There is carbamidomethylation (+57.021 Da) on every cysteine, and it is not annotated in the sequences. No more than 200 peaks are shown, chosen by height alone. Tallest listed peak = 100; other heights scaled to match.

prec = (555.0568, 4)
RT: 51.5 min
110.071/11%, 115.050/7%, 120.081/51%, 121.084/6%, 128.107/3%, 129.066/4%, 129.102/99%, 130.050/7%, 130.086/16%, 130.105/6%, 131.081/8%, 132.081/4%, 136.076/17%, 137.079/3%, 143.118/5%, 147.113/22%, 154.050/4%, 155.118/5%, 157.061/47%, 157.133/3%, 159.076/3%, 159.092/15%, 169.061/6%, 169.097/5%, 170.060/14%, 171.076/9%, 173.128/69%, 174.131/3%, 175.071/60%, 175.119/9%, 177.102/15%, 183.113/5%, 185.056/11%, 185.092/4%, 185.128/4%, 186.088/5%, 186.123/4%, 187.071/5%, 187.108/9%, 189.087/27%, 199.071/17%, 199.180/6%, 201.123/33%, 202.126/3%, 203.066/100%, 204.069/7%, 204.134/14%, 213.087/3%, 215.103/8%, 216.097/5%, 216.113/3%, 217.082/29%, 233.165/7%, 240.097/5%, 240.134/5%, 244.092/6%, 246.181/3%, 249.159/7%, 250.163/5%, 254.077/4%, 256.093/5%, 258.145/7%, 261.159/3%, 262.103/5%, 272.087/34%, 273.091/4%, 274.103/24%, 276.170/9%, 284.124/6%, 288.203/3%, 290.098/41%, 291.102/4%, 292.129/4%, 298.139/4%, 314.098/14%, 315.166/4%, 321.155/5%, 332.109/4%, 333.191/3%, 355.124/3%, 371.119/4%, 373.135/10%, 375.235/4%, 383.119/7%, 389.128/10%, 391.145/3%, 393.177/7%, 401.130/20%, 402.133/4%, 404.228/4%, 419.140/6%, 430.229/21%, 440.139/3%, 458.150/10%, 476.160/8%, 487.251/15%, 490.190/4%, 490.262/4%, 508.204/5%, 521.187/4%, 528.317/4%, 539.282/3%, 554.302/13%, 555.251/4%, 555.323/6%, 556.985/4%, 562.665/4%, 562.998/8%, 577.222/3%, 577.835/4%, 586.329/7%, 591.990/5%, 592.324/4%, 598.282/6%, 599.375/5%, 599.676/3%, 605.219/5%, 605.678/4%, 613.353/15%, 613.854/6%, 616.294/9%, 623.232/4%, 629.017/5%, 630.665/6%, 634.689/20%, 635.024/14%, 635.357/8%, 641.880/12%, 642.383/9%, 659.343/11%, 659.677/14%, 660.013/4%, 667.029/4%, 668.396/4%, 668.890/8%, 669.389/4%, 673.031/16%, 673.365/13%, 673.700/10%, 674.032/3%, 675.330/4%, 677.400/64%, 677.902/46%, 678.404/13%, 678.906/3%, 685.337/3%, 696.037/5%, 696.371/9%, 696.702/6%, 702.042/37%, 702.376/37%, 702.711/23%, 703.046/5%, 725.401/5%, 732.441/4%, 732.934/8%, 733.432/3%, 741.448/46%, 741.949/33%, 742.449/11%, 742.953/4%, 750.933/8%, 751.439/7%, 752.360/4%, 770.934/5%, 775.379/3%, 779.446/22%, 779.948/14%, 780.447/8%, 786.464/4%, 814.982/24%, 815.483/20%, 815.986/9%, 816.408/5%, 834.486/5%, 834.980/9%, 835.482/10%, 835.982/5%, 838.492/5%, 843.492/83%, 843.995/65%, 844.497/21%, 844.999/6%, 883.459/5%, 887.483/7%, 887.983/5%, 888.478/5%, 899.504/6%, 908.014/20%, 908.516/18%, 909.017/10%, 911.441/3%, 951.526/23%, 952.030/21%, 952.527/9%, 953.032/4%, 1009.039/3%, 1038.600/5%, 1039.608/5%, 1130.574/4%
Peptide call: ISDSEGFKANLSLLRRPGEK
Probability correct: 99%
Modified residues: none; Formula: C96H161N29O31; Explained intensity: 59%; Organism: Homo sapiens; Precursor neutral mass: 2216.198 Da; Order not shown by the fragments: N10-L11, S12-R15, G18-E19
Interpreted peaks:
  120.081 imm. F
  121.084 imm. F isotope
  129.102 y1-H2O
  130.086 y1-NH3
  130.105 y1-H2O isotope
  147.113 y1
  173.128 a2
  174.131 a2 isotope
  183.113 b2-H2O
  201.123 b2
  202.126 b2 isotope
  256.093 internal-SEG-H2O
  258.145 y2-H2O
  272.087 internal-SDS-H2O
  273.091 internal-SDS-H2O isotope
  274.103 internal-SEG
  284.124 internal-PGE
  290.098 internal-SDS
  291.102 internal-SDS isotope
  298.139 b3-H2O
  314.098 internal-DSE-H2O
  315.166 y3-H2O
  332.109 internal-DSE
  333.191 internal-GFK
  389.128 internal-DSEG
  404.228 internal-GFKA
  419.140 internal-SDSE
  430.229 y4
  528.317 y9(2+)
  562.665 y15(3+)
  562.998 y15(3+) isotope
  586.329 y5
  605.678 y16(3+)
  616.294 b12-H2O(2+)
  629.017 b17(3+)
  634.689 y17(3+)
  635.024 y17(3+) isotope
  635.357 y17(3+) 2nd isotope
  641.880 y11(2+)
  642.383 y11(2+) isotope
  668.396 y12-H2O(2+)
  668.890 y12-NH3(2+)
  669.389 y12-NH3(2+) isotope
  673.031 y18(3+)
  673.365 y18(3+) isotope
  673.700 y18(3+) 2nd isotope
  674.032 y18(3+) 3rd isotope
  677.400 y12(2+)
  677.902 y12(2+) isotope
  678.404 y12(2+) 2nd isotope
  678.906 y12(2+) 3rd isotope
  702.042 y19(3+)
  702.376 y19(3+) isotope
  702.711 y19(3+) 2nd isotope
  703.046 y19(3+) 3rd isotope
  725.401 y6-NH3
  732.441 y13-H2O(2+)
  732.934 y13-NH3(2+)
  733.432 y13-NH3(2+) isotope
  741.448 y13(2+)
  741.949 y13(2+) isotope
  742.449 y13(2+) 2nd isotope
  742.953 y13(2+) 3rd isotope
  814.982 y14(2+)
  815.483 y14(2+) isotope
  815.986 y14(2+) 2nd isotope
  834.486 y15-H2O(2+)
  834.980 y15-NH3(2+)
  835.482 y15-NH3(2+) isotope
  835.982 y15-NH3(2+) 2nd isotope
  838.492 y7-NH3
  843.492 y15(2+)
  843.995 y15(2+) isotope
  844.497 y15(2+) 2nd isotope
  844.999 y15(2+) 3rd isotope
  899.504 y16-NH3(2+)
  908.014 y16(2+)
  908.516 y16(2+) isotope
  909.017 y16(2+) 2nd isotope
  951.526 y17(2+)
  952.030 y17(2+) isotope
  952.527 y17(2+) 2nd isotope
  953.032 y17(2+) 3rd isotope
  1009.039 y18(2+)
  1038.600 y9-NH3
  1039.608 y9-NH3 isotope

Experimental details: The sample was prepared from Homo sapiens. Cleaved with trypsin. Fragmentation: HCD.